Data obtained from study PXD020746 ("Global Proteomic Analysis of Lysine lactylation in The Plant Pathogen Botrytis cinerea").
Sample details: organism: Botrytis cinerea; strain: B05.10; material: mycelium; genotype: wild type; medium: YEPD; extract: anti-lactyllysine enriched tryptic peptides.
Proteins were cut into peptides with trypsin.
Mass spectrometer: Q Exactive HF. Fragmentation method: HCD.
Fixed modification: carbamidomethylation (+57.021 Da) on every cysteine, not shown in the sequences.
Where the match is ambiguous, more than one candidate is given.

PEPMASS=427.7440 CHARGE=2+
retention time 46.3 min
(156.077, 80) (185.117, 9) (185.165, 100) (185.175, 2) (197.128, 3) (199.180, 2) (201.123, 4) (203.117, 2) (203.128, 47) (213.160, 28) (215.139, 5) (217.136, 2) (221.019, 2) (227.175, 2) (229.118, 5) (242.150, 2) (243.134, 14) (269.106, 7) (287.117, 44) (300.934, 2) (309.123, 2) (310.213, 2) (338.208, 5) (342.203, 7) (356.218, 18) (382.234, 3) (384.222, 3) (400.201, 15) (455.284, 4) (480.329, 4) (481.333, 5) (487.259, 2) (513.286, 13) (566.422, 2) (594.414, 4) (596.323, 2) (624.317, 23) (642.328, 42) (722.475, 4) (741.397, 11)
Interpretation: LVELLMH (0.99)
Molecular formula: C39H67N9O10S | Theoretical neutral mass: 853.4732 Da | Mass error: +0.3 ppm | Matched intensity: 81% | Bonds covered: 6 of 6 | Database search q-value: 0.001 | Neutral mass: 853.473 Da
Fragment assignments: 185.165 -> a2, 156.077 -> y1, 287.117 -> y2, 642.328 -> y5, 213.160 -> b2, 624.317 -> y5-H2O, 356.218 -> internal-ELL, 400.201 -> y3, 243.134 -> internal-EL, 513.286 -> y4, 741.397 -> y6, 269.106 -> y2-H2O, 342.203 -> b3, 229.118 -> internal-VE, 215.139 -> internal-EL-CO, 338.208 -> internal-ELL-H2O, 455.284 -> b4, 201.123 -> internal-VE-CO, 487.259 -> internal-ELLM, 227.175 -> internal-LL, 199.180 -> internal-LL-CO